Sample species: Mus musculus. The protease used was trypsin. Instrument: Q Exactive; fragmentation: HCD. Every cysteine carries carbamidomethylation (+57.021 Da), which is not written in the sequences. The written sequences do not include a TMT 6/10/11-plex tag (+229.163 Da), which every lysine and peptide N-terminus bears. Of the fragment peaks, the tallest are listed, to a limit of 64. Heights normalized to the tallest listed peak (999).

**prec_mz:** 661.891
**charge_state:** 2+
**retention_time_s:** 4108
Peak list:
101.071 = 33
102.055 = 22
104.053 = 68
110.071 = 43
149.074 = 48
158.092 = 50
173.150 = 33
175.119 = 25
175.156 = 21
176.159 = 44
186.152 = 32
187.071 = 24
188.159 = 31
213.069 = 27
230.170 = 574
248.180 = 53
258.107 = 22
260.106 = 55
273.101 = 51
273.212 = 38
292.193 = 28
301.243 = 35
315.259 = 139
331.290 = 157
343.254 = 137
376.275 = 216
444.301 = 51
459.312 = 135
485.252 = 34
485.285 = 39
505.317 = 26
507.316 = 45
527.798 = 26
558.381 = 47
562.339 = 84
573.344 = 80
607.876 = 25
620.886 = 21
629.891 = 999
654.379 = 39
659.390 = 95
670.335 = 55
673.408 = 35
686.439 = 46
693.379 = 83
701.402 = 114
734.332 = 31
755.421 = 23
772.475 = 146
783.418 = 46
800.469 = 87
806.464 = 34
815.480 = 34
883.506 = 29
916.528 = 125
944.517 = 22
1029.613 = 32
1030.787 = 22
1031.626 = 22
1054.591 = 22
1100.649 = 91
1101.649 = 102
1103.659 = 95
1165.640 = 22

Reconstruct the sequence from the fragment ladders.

Converting the precursor at m/z 661.891 (2+) to neutral mass gives 1321.767 Da.

b series, N-terminal residue first, counted from a proton (1.007):
b1 343.254: +342.247 = L/I with the terminal +229.16
b2 444.301: +101.047 = T
b3 573.344: +129.043 = E
b4 701.402: +128.058 = Q
b5 800.469: +99.067 = V
From the last b ion to the whole peptide (MH+ - H2O): 504.30 = tentatively K(+229.16) + M(+15.99), order unknown

That gives LTEQV[gap 504.30]; these steps do not settle the rest. Leu and Ile weigh the same, so both are written L.

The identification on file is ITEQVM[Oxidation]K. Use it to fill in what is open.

The gap of 504.30 is M[Oxidation]K[TMT6plex], calculated 504.293.
The whole peptide comes to 1321.768 Da, against 1321.767 measured.

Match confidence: confident
What each peak is:
629.89 precursor-CH4SO++
230.17 intact tag
376.28 y1
772.48 a5
315.26 a1
343.25 b1
459.31 y2-CH4SO
916.53 y6-CH4SO
701.40 b4
800.47 b5
573.34 b3
104.05 immonium M
444.30 b2
558.38 y3-CH4SO
686.44 y4-CH4SO
673.41 a4
815.48 y5-CH4SO
101.07 immonium Q
883.51 b6-CH4SO
102.06 immonium E